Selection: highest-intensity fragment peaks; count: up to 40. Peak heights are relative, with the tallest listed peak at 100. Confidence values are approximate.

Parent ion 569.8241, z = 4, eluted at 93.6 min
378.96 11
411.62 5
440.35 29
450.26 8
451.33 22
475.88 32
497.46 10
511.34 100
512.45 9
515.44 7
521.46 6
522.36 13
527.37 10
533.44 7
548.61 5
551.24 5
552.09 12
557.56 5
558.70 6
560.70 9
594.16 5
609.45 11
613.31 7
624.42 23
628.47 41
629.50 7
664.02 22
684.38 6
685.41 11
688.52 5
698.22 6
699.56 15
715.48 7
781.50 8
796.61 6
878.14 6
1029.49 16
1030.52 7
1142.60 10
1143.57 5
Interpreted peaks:
mz,ion
451.33,y1 +K[TMTpro]
522.36,y2 +A
685.41,y3 +Y
440.35,y5(2+) +GH
475.88,y6(2+) +A
511.34,y7(2+) +A
624.42,y9(2+) +LI
688.52,y10(2+) +Q
781.50,y12(2+) +AD
497.46,b5
715.48,b7 +AF
1029.49,b10 +ADQ
1142.60,b11 +L
628.47,b12(2+) +I
664.02,b13(2+) +A
699.56,b14(2+) +A
796.61,b16(2+) +GH
878.14,b17(2+) +Y
551.24,b6-NH3
1030.52,b10 iso1
1143.57,b11 iso1
Likeliest peptide: IAALQAFADQLIAAGHYAK[TMTpro]
Match confidence: very strong
Close rivals: none close
Elemental formula: C99[13C]7H167N25[15N]2O28
Precursor mass error: +1.0 ppm
Share of listed intensity explained: 73%
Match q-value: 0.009
Protein match: Spectrin alpha chain, non-erythrocytic 1 (SPTAN1, Q13813)
Measured neutral mass: 2275.267 Da

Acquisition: Species sampled: Homo sapiens. Sample details: material: retina (macular punch inferior to fovea); mixed in multiplex: post-mortem interval 12 h and 18 h, 7 donors; fraction: high pH fraction 35% acetonitrile. Digest: trypsin. Instrument: Orbitrap Eclipse; fragmentation: CID. Fragment masses are of low resolution, good to about 0.5 m/z.